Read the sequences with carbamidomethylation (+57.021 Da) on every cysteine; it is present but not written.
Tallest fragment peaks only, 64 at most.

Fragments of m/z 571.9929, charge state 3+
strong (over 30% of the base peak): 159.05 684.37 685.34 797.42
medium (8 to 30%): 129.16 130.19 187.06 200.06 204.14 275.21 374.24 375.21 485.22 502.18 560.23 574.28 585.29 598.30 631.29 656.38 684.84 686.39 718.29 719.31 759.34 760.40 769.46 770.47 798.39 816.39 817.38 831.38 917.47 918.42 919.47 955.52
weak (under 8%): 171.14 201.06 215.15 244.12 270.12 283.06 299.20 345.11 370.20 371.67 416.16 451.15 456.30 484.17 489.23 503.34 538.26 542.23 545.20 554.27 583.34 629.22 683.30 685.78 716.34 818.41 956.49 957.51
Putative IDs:
- RLSVDIITGWAQVAGK (0.99)
Modifications: none
Elemental formula: C77H128N22O22
Monoisotopic mass: 1712.9574 Da
Explained intensity: 51%
Bonds covered: 10 of 15
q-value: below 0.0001
Source protein: Dihydrolipoyl dehydrogenase (Tery_3171, Q10ZM5)
Organism: Trichodesmium erythraeum
Precursor neutral mass: 1712.957 Da
Stretches of unproven order: R1-L2, S3-V4, D5-I6, W10-A11, G15-K16
What each peak is:
- 159.05: imm(W)
- 187.06: y2-NH3
- 204.14: y2
- 270.12: b2
- 275.21: y3
- 374.24: y4
- 375.21: y4 isotope
- 456.30: b4
- 484.17: y5-H2O
- 485.22: y5-NH3
- 502.18: y5
- 554.27: b5-NH3
- 598.30: b11-NH3++ or b11-H2O++
- 656.38: a6
- 684.37: b6
- 759.34: y7
- 769.46: a7
- 797.42: b7
- 798.39: b7 isotope
- 816.39: y8
- 917.47: y9
- 955.52: b9
- 956.49: b9 isotope

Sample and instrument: Organism: Trichodesmium erythraeum IMS101. Recorded for this sample: strain: IMS101. Digestion enzyme: trypsin. Recorded on Orbitrap Fusion. Expect fragment mass errors of up to 0.5 m/z.